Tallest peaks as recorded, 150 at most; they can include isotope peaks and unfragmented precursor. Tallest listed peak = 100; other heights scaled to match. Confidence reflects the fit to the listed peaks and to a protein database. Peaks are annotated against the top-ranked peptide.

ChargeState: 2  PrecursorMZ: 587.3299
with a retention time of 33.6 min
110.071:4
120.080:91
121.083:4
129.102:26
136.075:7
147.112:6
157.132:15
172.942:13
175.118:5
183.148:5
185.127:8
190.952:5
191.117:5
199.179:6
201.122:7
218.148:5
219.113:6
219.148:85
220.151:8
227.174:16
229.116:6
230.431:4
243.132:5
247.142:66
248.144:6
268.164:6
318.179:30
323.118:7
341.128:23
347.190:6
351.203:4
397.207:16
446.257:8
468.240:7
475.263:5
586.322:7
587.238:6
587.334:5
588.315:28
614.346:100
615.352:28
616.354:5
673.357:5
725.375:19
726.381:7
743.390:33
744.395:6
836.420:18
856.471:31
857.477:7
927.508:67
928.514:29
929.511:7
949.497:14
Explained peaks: 147.112 [y1 +K]; 218.148 [y2 +A]; 347.190 [y3 +E]; 446.257 [y4 +V]; 614.346 [y6 +PA]; 743.390 [y7 +E]; 856.471 [y8 +I]; 927.508 [y9 +A]; 247.142 [b2 +VF]; 318.179 [b3 +A]; 129.102 [y1-H2O]; 201.122 [y2-NH3]; 725.375 [y7-H2O]; 219.148 [a2]; 157.132 [internal AI-CO]; 185.127 [internal AI]; 191.117 [internal FA-CO]; 219.113 [internal FA]; 229.116 [internal VE]; 243.132 [internal IE]; 268.164 [internal PAV]; 397.207 [internal EPAV]; 468.240 [internal PAVEA]; 120.080 [immonium F]; 121.083 [immonium F M+1]; 220.151 [a2 M+1]; 248.144 [b2 M+1]; 615.352 [y6 M+1]; 616.354 [y6 M+2]; 726.381 [y7-H2O M+1]; 744.395 [y7 M+1]; 857.477 [y8 M+1]; 928.514 [y9 M+1]; 929.511 [y9 M+2]
Possible peptides:
1. VFAIEPAVEAK 99%
Mods: none
Elemental formula: C55H88N12O16
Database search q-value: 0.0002
Protein's organism: Vibrio cholerae

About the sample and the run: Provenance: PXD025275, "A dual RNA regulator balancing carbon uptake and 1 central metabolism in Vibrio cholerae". Sample: Vibrio cholerae O1 biovar El Tor str. N16961. Sample conditions: material: cell lysate immunoprecipitate; genotype: wild type with SPA-tagged vcdP over-expression plasmid; treatment: anti-FLAG pull-down; medium: LB; time: mid-log phase. Digestion: trypsin. Fragment spectra were generated by HCD and measured on Q Exactive Plus.